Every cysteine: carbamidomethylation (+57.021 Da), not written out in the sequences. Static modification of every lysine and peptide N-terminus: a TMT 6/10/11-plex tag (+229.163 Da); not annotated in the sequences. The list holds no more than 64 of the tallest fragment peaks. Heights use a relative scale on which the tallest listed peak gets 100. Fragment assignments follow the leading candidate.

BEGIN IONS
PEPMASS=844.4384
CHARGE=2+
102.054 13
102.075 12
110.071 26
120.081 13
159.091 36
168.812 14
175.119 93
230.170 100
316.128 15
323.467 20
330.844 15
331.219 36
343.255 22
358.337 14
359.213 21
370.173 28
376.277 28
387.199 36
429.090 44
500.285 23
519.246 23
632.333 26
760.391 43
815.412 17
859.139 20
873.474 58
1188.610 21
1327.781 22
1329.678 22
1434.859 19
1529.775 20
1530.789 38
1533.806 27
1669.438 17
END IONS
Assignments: 175.12 -> y1+ | 387.20 -> y3+ | 500.29 -> y4+ | 815.41 -> y6+ | 1329.68 -> y10+ | 359.21 -> b1+ | 519.25 -> b2+ | 632.33 -> b3+ | 760.39 -> b4+ | 873.47 -> b5+ | 1188.61 -> b7+ | 370.17 -> y3-NH3+ | 331.22 -> a1+ | 102.05 -> immonium E | 159.09 -> immonium W | 230.17 -> tag ion
Likeliest peptide: ECLQLWEIPDR (firm)
PTMs: only the fixed ones
Share of listed intensity explained: 61%
Cleavages seen: 8 of 10
Protein: Cap-specific mRNA (nucleoside-2'-O-)-methyltransferase 1 (Cmtr1, Q5U2Z5)
Position in protein: 533-543
Species: Rattus norvegicus
Observed mass: 1686.862 Da

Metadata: The biological source of the sample is Rattus norvegicus. The sample: strain: INS-1E; material: cell lysate; medium: Krebs-Ringer bicarbonate HEPES buffer; multiplexed conditions: high glucose 16.7 mM and low glucose 2.5 mM at 5, 30 and 60 min. The digestion used trypsin. Mass spectrometer used: LTQ Orbitrap Elite.